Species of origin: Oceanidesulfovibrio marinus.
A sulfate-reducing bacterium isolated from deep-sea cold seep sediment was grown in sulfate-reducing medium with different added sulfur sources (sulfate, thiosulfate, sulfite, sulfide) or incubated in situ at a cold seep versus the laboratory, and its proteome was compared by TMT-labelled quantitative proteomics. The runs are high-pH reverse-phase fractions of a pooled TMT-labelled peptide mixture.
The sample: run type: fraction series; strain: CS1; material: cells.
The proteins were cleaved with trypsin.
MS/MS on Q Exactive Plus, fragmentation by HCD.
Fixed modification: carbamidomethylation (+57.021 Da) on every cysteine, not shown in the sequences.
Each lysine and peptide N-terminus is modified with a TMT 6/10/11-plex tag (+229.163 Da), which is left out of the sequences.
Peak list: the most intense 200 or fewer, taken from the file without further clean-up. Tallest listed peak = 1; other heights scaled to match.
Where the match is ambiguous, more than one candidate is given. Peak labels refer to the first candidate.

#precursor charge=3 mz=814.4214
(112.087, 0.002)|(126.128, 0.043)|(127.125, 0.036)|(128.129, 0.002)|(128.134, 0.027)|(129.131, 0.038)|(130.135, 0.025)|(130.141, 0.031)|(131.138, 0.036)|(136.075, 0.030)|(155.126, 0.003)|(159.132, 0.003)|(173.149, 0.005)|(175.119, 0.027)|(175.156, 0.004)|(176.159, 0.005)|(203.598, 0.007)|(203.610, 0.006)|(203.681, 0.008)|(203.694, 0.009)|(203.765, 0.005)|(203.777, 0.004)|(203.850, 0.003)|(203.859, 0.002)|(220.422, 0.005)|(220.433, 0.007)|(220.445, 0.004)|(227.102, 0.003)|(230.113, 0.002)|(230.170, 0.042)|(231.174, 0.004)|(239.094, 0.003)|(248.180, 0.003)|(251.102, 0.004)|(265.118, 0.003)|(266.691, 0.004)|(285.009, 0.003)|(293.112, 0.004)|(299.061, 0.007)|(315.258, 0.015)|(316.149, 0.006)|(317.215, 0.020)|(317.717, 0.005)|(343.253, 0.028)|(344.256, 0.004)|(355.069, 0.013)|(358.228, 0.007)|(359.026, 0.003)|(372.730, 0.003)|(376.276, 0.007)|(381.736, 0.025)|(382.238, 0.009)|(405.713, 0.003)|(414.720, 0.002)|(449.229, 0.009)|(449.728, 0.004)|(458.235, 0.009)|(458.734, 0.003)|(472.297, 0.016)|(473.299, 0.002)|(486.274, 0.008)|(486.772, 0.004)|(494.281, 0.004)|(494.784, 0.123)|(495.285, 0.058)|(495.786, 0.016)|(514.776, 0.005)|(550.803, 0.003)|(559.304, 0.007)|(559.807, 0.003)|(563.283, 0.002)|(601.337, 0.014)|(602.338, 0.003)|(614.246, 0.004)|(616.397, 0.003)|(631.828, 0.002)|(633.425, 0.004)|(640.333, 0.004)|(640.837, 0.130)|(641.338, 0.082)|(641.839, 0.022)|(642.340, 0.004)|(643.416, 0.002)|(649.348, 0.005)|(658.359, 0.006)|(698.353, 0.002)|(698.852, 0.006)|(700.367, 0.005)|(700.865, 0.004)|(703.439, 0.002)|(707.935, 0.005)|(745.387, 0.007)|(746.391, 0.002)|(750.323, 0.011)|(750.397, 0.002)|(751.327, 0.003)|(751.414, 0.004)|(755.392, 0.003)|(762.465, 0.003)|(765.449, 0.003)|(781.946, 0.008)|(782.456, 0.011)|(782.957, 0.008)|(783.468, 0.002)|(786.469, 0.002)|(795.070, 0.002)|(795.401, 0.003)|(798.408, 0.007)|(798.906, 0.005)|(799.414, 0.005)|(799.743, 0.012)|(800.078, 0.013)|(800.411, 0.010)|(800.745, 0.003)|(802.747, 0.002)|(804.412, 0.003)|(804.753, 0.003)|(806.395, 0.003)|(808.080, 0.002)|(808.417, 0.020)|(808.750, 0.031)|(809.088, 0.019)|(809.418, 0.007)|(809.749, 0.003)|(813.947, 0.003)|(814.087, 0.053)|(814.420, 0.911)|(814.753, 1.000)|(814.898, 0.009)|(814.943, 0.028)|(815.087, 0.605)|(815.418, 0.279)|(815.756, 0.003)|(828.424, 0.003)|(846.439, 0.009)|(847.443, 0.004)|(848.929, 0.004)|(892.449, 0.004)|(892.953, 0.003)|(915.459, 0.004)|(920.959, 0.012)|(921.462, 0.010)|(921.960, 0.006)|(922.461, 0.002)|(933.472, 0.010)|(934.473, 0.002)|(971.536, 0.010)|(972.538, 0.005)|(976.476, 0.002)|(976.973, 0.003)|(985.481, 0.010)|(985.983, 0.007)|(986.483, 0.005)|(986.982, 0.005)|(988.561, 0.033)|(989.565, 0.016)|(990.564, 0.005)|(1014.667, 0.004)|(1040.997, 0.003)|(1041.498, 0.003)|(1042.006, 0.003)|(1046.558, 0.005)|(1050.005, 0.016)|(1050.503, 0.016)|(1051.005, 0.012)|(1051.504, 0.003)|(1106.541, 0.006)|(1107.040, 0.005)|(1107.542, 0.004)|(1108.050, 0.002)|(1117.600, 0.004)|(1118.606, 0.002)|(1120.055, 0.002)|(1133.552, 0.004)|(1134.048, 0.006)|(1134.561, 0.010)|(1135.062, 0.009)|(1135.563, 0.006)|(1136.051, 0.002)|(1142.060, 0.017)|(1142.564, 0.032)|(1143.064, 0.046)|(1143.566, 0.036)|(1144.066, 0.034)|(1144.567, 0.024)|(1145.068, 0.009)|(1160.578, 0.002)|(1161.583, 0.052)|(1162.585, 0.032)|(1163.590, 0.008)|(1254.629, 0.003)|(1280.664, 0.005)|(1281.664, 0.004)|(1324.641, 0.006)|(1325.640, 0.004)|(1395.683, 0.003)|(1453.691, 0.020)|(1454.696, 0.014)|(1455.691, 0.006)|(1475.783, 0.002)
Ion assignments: y1+ at 175.119 | y2++ at 266.691 | y3+ at 633.425 | y3++ at 317.215 | y4+ at 762.465 | y4++ at 381.736 | y6+ at 988.561 | y6++ at 494.784 | y7+ at 1117.600 | y7++ at 559.304 | y8+ at 1280.664 | y8++ at 640.837 | y9+ at 1395.683 | y9++ at 698.353 | y11++ at 798.408 | y12++ at 848.929 | y13++ at 892.449 | y14++ at 920.959 | y15++ at 985.481 | y16++ at 1050.005 | b1+ at 343.253 | b2+ at 472.297 | b3+ at 601.337 | b4+ at 658.359 | b5+ at 745.387 | b6+ at 846.439 | b7+ at 933.472 | b8+ at 1046.558 | b9+ at 1161.583 | b10+ at 1324.641 | b11+ at 1453.691 | y3-NH3+ at 616.397 | y4-H2O++ at 372.730 | y6-NH3+ at 971.536 | y6-NH3++ at 486.274 | y8-H2O++ at 631.828 | y15-H2O++ at 976.476 | y16-H2O++ at 1040.997 | b6-H2O+ at 828.424 | b7-H2O+ at 915.459 | a1+ at 315.258 | parent-H2O+++ at 808.417 | parent+++ at 814.420 | int. EP at 227.102 | int. YE-CO at 265.118 | int. YE at 293.112 | int. SLD at 316.149 | imm R-NH3 at 112.087 | imm Y at 136.075 | cleaved tag at 230.170 | tag reporter at 126.128 | tag reporter at 127.125 | tag reporter at 128.129 | tag reporter at 128.134 | tag reporter at 129.131 | tag reporter at 130.135 | tag reporter at 130.141 | tag reporter at 131.138 | cleaved tag M+1 at 231.174 | y3++ M+1 at 317.717 | b1+ M+1 at 344.256 | y4++ M+1 at 382.238 | b2+ M+1 at 473.299 | y6-NH3++ M+1 at 486.772 | y6++ M+1 at 495.285 | y6++ M+2 at 495.786 | y7++ M+1 at 559.807 | b3+ M+1 at 602.338 | y8++ M+1 at 641.338 | y8++ M+2 at 641.839 | y8++ M+3 at 642.340 | b5+ M+1 at 746.391 | y11++ M+1 at 798.906 | y11++ M+2 at 799.414 | parent-H2O+++ M+1 at 808.750 | parent-H2O+++ M+2 at 809.088 | parent-H2O+++ M+3 at 809.418 | parent+++ M+1 at 814.753 | parent+++ M+2 at 815.087 | parent+++ M+3 at 815.418 | b6+ M+1 at 847.443 | y13++ M+1 at 892.953 | y14++ M+1 at 921.462 | y14++ M+2 at 921.960 | y14++ M+3 at 922.461 | b7+ M+1 at 934.473 | y6-NH3+ M+1 at 972.538 | y15-H2O++ M+1 at 976.973 | y15++ M+1 at 985.983 | y15++ M+2 at 986.483 | y15++ M+3 at 986.982 | y6+ M+1 at 989.565 | y6+ M+2 at 990.564 | y16-H2O++ M+1 at 1041.498 | y16-H2O++ M+2 at 1042.006 | y16++ M+1 at 1050.503 | y16++ M+2 at 1051.005 | y16++ M+3 at 1051.504 | y7+ M+1 at 1118.606 | b9+ M+1 at 1162.585 | b9+ M+2 at 1163.590 | y8+ M+1 at 1281.664 | b10+ M+1 at 1325.640 | b11+ M+1 at 1454.696 | b11+ M+2 at 1455.691
Suggested sequence: IEEGSTSLDYEPEETKR
Match confidence: near certain, 99%
Mods: only the fixed ones
Monoisotopic mass: 2440.2375 Da
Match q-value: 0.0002
Taxon: Oceanidesulfovibrio marinus
Order not fixed by the main ion series: P12-E13